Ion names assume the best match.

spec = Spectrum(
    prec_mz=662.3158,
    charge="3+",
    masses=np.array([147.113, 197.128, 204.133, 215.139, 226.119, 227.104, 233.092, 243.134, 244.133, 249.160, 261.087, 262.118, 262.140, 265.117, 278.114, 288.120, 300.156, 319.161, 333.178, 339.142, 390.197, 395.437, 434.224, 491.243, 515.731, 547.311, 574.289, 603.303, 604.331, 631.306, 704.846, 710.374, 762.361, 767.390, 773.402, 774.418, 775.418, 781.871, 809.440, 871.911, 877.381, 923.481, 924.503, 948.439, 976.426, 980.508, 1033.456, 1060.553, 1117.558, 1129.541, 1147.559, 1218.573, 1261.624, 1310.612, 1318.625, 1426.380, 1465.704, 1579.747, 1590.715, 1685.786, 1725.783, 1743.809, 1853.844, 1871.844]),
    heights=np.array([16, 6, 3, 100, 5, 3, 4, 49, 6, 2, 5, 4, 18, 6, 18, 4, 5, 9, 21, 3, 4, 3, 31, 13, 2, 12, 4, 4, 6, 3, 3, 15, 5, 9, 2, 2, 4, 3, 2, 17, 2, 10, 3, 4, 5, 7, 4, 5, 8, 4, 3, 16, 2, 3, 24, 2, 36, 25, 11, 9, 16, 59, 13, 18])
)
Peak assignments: nothing assigned
Peptide: unidentified

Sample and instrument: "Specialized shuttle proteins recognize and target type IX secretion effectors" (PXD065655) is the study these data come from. Origin (species): Flavobacterium johnsoniae. Experimental condition: strain: CJ1827 (streptomycin-resistant derivative of ATCC 17061); material: cell lysate; medium: Casitone Yeast Extract (CYE); extract: anti-GFP co-immunoprecipitation after DSSO cross-linking. Proteins were digested with trypsin. Recorded on Q Exactive Plus. Fragments with a clear isotope pattern were recalculated as singly charged ions.